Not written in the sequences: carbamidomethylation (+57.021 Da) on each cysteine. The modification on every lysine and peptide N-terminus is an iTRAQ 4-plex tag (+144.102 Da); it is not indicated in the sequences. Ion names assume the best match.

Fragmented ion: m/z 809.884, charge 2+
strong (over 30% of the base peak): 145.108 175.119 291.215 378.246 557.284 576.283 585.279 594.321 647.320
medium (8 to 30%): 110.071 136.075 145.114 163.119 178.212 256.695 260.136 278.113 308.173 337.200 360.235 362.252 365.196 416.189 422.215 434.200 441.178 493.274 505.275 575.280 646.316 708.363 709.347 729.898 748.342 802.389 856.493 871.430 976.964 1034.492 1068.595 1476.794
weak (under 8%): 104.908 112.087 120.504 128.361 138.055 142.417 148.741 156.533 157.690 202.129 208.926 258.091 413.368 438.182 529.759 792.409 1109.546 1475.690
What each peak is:
ion	m/z
imm. Y	136.075
tag ion	145.108
NY internal	278.113
y1	291.215
b1	308.173
y2-H2O	360.235
y2	378.246
b2	422.215
NYY internal	441.178
y3	493.274
a3	557.284
b3	585.279
y4	594.321
y5	708.363
b4	748.342
y6	871.430
y7	1034.492
Peptide call: YNYYYNTDSK
Posterior probability: 99%
Mods: only the fixed ones
Calculated monoisotopic mass: 1617.7555 Da
Bonds covered: 9 of 9
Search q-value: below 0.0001
Protein: Ras GTPase-activating-like protein IQGAP2 (Iqgap2, Q3UQ44)
Protein's organism: Mus musculus
Neutral mass: 1617.753 Da
Order not shown by the fragments: none

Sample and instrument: Source species: Mus musculus. Proteolytic enzyme: trypsin. Mass spectrometer used: Q Exactive.